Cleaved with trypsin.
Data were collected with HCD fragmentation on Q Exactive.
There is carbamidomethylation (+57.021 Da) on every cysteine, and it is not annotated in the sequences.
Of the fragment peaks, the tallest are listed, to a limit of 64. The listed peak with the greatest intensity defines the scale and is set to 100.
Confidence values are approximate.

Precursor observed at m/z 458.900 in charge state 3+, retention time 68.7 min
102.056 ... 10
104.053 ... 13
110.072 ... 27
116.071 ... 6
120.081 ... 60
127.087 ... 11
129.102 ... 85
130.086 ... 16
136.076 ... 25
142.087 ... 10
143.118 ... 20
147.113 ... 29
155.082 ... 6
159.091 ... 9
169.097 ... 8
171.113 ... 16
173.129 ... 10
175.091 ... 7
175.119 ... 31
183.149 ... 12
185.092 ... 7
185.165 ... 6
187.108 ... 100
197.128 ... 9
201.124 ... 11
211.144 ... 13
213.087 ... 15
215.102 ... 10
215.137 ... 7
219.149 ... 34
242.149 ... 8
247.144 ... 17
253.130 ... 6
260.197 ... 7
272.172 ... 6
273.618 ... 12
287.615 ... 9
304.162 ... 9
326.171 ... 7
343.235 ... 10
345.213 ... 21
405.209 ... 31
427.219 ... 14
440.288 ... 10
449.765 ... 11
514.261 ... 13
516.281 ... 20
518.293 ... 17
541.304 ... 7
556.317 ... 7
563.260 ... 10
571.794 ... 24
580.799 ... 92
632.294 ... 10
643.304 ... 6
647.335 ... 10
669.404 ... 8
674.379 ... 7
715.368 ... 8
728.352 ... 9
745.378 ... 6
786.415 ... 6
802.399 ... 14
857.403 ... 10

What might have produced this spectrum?
DVERLDELTER [99%]

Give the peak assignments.
102.06	E immonium
175.12	y1
187.11	a2
215.10	b2
304.16	y2
405.21	y3
514.26	int. ERLD
516.28	y8++
518.29	y4
571.79	y9-H2O++
580.80	y9++
647.34	y5
728.35	b6
857.40	b7

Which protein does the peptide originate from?
Argininosuccinate lyase (NEMVEDRAFT_v1g172052, A7SM51), residues 166 to 176.

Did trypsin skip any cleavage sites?
Missed cleavage count: 1; located after R4.

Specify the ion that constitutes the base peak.
The annotation at m/z 187.108 is a2, which stands for the first 2 residues (DV), charge 1+, minus CO.